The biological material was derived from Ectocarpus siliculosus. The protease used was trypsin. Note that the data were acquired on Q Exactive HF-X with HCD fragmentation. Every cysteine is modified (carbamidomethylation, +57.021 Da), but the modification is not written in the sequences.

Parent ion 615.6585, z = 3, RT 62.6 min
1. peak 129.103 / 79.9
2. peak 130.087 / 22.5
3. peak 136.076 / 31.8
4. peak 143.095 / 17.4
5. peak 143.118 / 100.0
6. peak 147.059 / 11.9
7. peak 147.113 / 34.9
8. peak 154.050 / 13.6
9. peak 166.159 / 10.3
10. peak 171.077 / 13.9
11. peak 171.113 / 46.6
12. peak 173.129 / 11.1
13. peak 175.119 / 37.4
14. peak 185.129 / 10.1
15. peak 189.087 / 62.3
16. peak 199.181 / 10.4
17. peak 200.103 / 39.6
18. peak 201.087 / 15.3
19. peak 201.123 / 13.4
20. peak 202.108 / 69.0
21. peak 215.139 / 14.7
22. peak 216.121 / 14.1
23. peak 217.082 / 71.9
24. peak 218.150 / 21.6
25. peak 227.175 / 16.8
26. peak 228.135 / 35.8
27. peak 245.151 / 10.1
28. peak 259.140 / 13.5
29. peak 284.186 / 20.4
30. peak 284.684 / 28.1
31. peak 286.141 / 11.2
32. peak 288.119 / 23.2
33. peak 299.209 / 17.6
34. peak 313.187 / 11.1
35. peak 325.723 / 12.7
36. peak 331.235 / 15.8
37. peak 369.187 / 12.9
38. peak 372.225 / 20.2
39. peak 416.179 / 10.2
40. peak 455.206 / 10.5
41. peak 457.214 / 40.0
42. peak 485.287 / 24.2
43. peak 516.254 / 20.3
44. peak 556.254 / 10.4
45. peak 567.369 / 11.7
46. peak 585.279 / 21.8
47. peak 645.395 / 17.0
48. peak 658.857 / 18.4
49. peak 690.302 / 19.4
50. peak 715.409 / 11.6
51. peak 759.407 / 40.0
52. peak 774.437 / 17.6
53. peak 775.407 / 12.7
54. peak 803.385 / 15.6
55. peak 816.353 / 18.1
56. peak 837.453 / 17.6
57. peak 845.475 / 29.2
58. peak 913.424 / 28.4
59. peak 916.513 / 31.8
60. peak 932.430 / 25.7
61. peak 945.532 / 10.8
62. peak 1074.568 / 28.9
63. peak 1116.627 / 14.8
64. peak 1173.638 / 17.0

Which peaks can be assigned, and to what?
y1-H2O at 129.103; y1-NH3 at 130.087; y1 at 147.113; a2 at 189.087; b2 at 217.082; b3 at 288.119; internal-AQI at 313.187; b4 at 416.179; y6 at 645.395; y13²⁺ at 658.857; y7 at 774.437; y8 at 845.475; y9 at 916.513; y11 at 1116.627

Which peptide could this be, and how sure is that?
SEAQIAESLAAEAAEVKK [99%]
Probably mixed in: GLGVGSSLVEEDKLELAK (3+, m/z 615.34): b2 at 171.113; y2 at 218.150; b3 at 228.135; y3 at 331.235; y8 at 945.532; y9 at 1074.568; y10 at 1173.638